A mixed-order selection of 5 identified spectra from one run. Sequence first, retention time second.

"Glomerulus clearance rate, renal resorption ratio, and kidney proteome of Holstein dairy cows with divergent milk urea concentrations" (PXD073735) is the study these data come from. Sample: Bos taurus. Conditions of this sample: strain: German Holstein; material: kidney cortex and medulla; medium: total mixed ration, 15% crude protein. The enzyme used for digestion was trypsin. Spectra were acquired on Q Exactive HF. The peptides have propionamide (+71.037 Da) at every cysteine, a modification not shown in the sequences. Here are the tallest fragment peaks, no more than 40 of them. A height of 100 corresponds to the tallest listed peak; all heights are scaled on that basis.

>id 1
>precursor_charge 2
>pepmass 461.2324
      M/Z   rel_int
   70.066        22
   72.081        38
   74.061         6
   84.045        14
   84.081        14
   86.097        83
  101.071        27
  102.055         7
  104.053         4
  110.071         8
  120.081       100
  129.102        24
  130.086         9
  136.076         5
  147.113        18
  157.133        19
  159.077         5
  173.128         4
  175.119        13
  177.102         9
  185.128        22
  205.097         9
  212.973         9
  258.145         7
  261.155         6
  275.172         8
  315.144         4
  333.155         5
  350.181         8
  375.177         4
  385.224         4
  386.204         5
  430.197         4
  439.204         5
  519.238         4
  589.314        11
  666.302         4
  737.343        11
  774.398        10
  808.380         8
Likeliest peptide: FGQWQQK
ID confidence: confident
What each peak is: 120.081 (imm F) | 101.071 (imm Q) | 129.102 (y1-18) | 147.113 (y1) | 84.081 (imm K-17) | 84.045 (imm Q-17) | 589.314 (y4) | 774.398 (y6) | 130.086 (y1-17) | 205.097 (b2) | 177.102 (a2) | 275.172 (y2) | 258.145 (y2-17) | 333.155 (b3) | 386.204 (y3-17) | 519.238 (b4) | 315.144 (b3-18)
Eluted at 33.6 min

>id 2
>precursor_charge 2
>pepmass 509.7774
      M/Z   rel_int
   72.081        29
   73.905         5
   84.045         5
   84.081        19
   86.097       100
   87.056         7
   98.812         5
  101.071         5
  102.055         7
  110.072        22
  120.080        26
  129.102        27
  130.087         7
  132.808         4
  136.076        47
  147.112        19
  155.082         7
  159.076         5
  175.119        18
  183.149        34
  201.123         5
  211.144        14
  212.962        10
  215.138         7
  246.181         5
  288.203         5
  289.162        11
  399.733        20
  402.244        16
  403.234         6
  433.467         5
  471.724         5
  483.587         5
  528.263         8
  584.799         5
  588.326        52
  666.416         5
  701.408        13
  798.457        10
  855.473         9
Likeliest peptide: YGPIWINR
ID confidence: confident
What each peak is: 86.097 (imm L/I) | 588.326 (y4) | 136.076 (imm Y) | 183.149 (int. PI-28) | 399.733 (y6^2+) | 175.119 (y1) | 402.244 (y3) | 211.144 (int. PI) | 701.408 (y5) | 289.162 (y2) | 798.457 (y6) | 855.473 (y7) | 87.056 (imm N) | 155.082 (int. GP)
Eluted at 60.4 min

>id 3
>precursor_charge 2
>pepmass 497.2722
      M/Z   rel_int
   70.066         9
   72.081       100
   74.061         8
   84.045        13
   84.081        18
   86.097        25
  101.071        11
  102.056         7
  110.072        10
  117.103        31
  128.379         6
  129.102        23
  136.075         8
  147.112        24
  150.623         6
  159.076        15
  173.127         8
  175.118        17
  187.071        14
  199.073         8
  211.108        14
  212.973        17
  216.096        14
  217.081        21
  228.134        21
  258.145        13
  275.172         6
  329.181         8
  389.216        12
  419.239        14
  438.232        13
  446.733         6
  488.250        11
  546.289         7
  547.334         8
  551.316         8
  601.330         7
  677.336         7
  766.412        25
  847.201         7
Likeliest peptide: VQSQIYQK
ID confidence: confident
What each peak is: 72.081 (imm V) | 766.412 (y6) | 86.097 (imm L/I) | 147.112 (y1) | 129.102 (y1-18) | 228.134 (b2) | 84.081 (imm K-17) | 211.108 (b2-17) | 216.096 (int. QS) | 258.145 (y2-17) | 84.045 (imm Q-17) | 438.232 (y3) | 101.071 (imm Q) | 136.075 (imm Y) | 329.181 (int. SQI) | 551.316 (y4) | 275.172 (y2)
Eluted at 21.2 min

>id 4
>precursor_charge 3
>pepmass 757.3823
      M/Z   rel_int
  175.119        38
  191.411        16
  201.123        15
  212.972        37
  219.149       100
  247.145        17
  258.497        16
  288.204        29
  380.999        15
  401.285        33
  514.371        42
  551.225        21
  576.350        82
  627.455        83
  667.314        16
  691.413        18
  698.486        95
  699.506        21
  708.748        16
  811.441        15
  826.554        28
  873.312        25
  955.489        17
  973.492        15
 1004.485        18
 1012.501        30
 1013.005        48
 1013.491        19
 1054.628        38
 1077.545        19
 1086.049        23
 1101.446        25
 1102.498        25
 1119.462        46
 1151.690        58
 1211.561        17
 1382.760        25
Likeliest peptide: VFDNTCHSGSPGGNQALLLLR
ID confidence: confident
What each peak is: 219.149 (a2) | 698.486 (y6) | 627.455 (y5) | 576.350 (y11^2+) | 1151.690 (y11) | 1013.005 (y19^2+ M+1) | 1119.462 (b10) | 514.371 (y4) | 1054.628 (y10) | 175.119 (y1) | 401.285 (y3) | 1012.501 (y19^2+) | 288.204 (y2) | 826.554 (y7) | 1101.446 (b10-18) | 1382.760 (y14) | 1086.049 (y20^2+) | 551.225 (b10-18^2+) | 1077.545 (y20-17^2+) | 247.145 (b2)
Eluted at 75.4 min

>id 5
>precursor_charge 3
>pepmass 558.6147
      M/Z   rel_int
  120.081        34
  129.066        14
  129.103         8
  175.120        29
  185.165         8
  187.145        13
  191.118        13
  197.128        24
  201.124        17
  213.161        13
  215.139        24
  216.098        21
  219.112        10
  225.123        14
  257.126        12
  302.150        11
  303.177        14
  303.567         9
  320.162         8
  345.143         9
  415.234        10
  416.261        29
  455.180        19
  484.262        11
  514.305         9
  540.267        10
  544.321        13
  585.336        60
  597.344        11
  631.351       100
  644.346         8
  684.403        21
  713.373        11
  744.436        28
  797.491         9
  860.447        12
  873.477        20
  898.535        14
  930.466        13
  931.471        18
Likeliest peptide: ELDDISQEISQLQR
ID confidence: confident
What each peak is: 631.351 (y5) | 175.120 (y1) | 416.261 (y3) | 744.436 (y6) | 215.139 (a2) | 873.477 (y7) | 455.180 (b4-18) | 303.177 (y2) | 225.123 (b2-18) | 544.321 (y4) | 345.143 (int. SQE)
Eluted at 74.0 min